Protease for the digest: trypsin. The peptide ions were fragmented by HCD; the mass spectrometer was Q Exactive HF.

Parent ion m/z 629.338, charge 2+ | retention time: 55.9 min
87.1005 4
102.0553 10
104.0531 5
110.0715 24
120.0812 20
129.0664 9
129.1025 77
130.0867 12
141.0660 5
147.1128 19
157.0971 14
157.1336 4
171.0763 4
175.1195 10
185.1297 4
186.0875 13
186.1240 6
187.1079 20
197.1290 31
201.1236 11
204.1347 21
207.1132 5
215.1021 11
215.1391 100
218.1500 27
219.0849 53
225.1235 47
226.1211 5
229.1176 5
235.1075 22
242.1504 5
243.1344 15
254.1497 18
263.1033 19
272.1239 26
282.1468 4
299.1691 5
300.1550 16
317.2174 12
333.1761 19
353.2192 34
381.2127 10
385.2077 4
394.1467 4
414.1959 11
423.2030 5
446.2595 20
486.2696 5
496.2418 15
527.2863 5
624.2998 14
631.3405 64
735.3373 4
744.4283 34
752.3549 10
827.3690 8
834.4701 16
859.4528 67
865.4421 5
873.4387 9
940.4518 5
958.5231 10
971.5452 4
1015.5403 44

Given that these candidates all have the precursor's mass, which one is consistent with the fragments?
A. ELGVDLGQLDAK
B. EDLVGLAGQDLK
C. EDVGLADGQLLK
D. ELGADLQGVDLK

(A)
For the b and y ions, the match counts are 11 for A, 3 for B, 2 for C and 5 for D.

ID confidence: very high
Assigned peaks:
ion	m/z
a1	102.06
y1-H2O	129.10
y1-NH3	130.09
y1	147.11
int(GV)	157.10
int(GQ)	186.09
int(VD-CO)	187.11
y2-NH3	201.12
int(VD)	215.10
a2	215.14
y2	218.15
b2-H2O	225.12
int(DL)	229.12
int(QL)	242.15
b2	243.13
int(GVD)	272.12
b3-H2O	282.15
int(LGQ)	299.17
b3	300.16
y3	333.18
b4-H2O	381.21
int(LGVD)	385.21
int(DLGQ)	414.20
y4	446.26
b5-H2O	496.24
y6	631.34
y7	744.43
y8	859.45
y9	958.52
y10	1015.54